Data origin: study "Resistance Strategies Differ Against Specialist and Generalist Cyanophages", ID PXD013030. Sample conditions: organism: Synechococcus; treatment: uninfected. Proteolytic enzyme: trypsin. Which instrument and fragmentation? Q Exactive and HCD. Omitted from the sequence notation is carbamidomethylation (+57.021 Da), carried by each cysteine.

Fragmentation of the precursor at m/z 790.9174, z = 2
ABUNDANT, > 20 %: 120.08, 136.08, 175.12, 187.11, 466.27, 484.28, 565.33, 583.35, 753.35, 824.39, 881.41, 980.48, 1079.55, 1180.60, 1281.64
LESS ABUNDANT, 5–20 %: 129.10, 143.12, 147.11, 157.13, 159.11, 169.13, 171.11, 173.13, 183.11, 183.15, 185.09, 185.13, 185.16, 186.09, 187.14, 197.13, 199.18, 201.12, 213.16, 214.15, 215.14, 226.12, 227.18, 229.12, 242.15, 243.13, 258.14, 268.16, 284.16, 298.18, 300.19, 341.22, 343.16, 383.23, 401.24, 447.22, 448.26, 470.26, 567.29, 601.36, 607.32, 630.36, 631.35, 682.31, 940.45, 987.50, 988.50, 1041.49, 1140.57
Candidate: SVITTVVGAADSASRF, confident, 99%
Mods: none | Precursor mass error: -0.2 ppm | Explained intensity: 61% | Cleavages seen: 10 of 15 | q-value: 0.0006 | Observed mass: 1579.820 Da | Residues whose order the peaks leave open: S1-V2, S12-F16
Peak annotations: 120.08 is immonium F, 159.11 is a2, 173.13 is internal TV-CO, 183.11 is internal TV-H2O, 185.16 is internal VI-CO, 187.11 is b2, 187.14 is internal IT-CO, 197.13 is internal IT-H2O, 201.12 is internal TV, 213.16 is internal VI, 215.14 is internal IT, 300.19 is b3, 383.23 is b4-H2O, 401.24 is b4, 484.28 is b5-H2O, 567.29 is y5, 583.35 is b6-H2O, 601.36 is b6, 682.31 is y6, 753.35 is y7, 824.39 is y8, 881.41 is y9, 980.48 is y10, 1079.55 is y11, 1180.60 is y12, 1281.64 is y13